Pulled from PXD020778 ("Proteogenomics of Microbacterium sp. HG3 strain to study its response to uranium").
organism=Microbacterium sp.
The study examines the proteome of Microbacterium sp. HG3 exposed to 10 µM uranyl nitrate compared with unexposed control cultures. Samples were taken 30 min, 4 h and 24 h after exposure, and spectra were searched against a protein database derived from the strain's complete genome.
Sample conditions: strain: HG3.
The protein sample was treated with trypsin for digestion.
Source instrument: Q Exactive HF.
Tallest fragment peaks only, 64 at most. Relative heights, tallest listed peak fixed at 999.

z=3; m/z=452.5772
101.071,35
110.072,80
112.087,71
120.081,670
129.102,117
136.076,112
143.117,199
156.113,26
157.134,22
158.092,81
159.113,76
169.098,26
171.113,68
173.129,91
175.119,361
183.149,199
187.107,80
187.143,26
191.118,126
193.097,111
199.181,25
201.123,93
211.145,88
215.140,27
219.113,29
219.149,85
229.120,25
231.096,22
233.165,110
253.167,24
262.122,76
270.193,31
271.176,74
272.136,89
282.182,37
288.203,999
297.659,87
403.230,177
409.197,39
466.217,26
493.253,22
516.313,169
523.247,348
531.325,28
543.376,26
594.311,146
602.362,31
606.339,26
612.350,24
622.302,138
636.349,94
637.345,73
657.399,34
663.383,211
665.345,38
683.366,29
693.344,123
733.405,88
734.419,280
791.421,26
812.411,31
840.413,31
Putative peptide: RDHGGVAFIDLR (confidence 99%)
Molecular formula: C59H94N20O17; Monoisotopic mass: 1354.7106 Da; Measured neutral mass: 1354.710 Da; Order not shown by the fragments: R1-D2
Fragment ions: 175.119 (y(1)), 288.203 (y(2)), 403.230 (y(3)), 516.313 (y(4)), 663.383 (y(5)), 734.419 (y(6)), 272.136 (b(2)), 409.197 (b(3)), 466.217 (b(4)), 262.122 (b(5)++), 622.302 (b(6)), 693.344 (b(7)), 840.413 (b(8)), 158.092 (y(1)-NH3), 270.193 (y(2)-H2O), 271.176 (y(2)-NH3), 594.311 (a(6)), 665.345 (a(7)), 812.411 (a(8)), 143.117 (int VA-CO), 171.113 (int VA), 191.118 (int AF-CO), 201.123 (int ID-CO), 219.113 (int AF), 229.120 (int ID), 110.072 (Imm-H), 112.087 (Imm-R-NH3), 120.081 (Imm-F)